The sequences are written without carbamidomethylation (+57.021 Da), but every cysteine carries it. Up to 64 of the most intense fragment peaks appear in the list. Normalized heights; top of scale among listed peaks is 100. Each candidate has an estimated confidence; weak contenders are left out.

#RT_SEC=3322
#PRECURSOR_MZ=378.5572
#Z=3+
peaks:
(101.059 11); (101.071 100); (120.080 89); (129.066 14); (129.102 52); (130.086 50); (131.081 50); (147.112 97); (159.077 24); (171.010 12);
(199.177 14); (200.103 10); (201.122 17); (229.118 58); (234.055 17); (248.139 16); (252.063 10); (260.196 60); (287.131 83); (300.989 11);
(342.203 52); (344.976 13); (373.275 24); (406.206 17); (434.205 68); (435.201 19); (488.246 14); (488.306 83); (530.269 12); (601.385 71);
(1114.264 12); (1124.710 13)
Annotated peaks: 147.112 -> y1 +K, 260.196 -> y2 +L, 373.275 -> y3 +L, 488.306 -> y4 +D, 601.385 -> y5 +L, 159.077 -> b2 +SA, 287.131 -> b3 +Q, 434.205 -> b4 +F, 129.102 -> y1-18, 130.086 -> y1-17, 131.081 -> a2, 406.206 -> a4, 200.103 -> int. AQ, 201.122 -> int. LD-28, 229.118 -> int. LD, 342.203 -> int. LDL, 101.071 -> imm Q, 120.080 -> imm F
Suggested sequence: SAQFVLDLLK, probability 0.99
Calculated monoisotopic mass: 1132.6492 Da; Precursor error: +0.5 ppm; Share of listed intensity explained: 84%; Backbone bonds with an ion: 8 of 9; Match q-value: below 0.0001; Order taken from the database: S1-A2

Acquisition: This one is from Arabidopsis thaliana. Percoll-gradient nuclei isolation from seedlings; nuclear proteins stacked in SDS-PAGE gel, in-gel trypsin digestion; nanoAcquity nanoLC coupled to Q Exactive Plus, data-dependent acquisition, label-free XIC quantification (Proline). Sample details: strain: Col-0; material: seedling nuclei; time: 15-day-old seedlings; medium: MS medium with 1% sucrose; extract: nuclear protein extract. Protein digestion was performed with trypsin. Source instrument: Q Exactive Plus.